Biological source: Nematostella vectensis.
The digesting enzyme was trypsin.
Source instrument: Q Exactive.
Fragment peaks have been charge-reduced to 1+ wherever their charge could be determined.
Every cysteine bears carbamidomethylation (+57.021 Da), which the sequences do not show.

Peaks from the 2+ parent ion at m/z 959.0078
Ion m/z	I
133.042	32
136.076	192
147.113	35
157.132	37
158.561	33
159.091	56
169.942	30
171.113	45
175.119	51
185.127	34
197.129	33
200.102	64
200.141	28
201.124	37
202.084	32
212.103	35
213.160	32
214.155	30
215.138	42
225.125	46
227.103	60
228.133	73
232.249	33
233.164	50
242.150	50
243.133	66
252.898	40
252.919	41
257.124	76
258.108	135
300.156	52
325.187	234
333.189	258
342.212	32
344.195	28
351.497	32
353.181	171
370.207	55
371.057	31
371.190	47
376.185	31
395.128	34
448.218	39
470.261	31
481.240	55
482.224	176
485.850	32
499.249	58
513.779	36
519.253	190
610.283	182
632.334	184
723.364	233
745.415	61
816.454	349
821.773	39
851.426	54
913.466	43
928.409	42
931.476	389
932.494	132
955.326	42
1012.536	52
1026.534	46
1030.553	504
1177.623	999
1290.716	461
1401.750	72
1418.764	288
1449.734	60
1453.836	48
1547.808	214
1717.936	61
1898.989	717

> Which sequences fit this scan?
QAGLEQLFVDAIIADASR 0.99

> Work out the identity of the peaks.
157.13 int. AI-CO
171.11 int. GL
175.12 y1
185.13 int. AI
200.10 b2
214.16 int. QL-CO
215.14 int. LE-CO
225.13 int. LE-H2O
242.15 int. QL
243.13 int. LE
257.12 b3
258.11 int. EQ
300.16 int. GLE
333.19 y3
342.21 a4
353.18 b4-NH3
370.21 b4
371.19 int. LEQ
448.22 y4
481.24 b5-H2O
482.22 b5-NH3
499.25 b5
519.25 y5
610.28 b6-NH3
632.33 y6
723.36 b7-NH3
745.42 y7
816.45 y8
913.47 y9-H2O
931.48 y9
1012.54 y10-H2O
1030.55 y10
1177.62 y11
1290.72 y12
1401.75 y13-NH3
1418.76 y13
1547.81 y14
1717.94 y16

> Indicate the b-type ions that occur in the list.
b2, b3, b4 and b5.

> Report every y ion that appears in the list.
y1, y3, y4, y5, y6, y7, y8, y9, y10, y11, y12, y13, y14 and y16.

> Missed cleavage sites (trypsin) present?
No site was missed.

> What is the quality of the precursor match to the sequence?
The computed m/z is 959.0074; the error is therefore +0.4 ppm.